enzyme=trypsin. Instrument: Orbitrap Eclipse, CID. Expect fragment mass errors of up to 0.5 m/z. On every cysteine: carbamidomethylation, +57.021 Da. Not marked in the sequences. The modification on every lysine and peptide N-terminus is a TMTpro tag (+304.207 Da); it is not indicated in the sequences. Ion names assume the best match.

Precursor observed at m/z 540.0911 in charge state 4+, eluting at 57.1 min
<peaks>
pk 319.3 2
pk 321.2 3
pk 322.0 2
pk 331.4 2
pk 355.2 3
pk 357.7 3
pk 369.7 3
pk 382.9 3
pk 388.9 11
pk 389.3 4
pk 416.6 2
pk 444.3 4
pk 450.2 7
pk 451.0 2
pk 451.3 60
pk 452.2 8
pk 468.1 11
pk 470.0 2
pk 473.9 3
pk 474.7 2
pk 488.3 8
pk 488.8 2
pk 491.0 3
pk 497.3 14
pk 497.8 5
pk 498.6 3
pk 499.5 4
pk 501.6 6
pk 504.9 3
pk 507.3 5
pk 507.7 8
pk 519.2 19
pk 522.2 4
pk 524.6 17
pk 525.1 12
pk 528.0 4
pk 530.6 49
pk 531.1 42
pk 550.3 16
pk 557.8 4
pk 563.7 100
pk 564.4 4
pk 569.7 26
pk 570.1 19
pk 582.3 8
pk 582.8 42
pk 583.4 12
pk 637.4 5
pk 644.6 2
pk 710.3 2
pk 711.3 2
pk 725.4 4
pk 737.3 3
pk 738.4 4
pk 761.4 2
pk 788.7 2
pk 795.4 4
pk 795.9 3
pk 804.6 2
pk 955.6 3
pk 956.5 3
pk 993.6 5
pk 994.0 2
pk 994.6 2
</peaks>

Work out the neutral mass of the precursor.
Neutral mass: 2156.335 Da; formula: (m/z − 1.00728) × 4.

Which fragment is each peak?
m/z 451.3: y(1)+
m/z 550.3: y(2)+
m/z 637.4: y(3)+
m/z 738.4: y(4)+
m/z 993.6: y(7)+
m/z 497.3: y(7)++
m/z 582.8: b(6)++
m/z 452.2: y(1)+ isotope

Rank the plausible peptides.
AALTAKPSATSVK
Match confidence: near certain

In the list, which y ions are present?
y1, y2, y3, y4 and y7.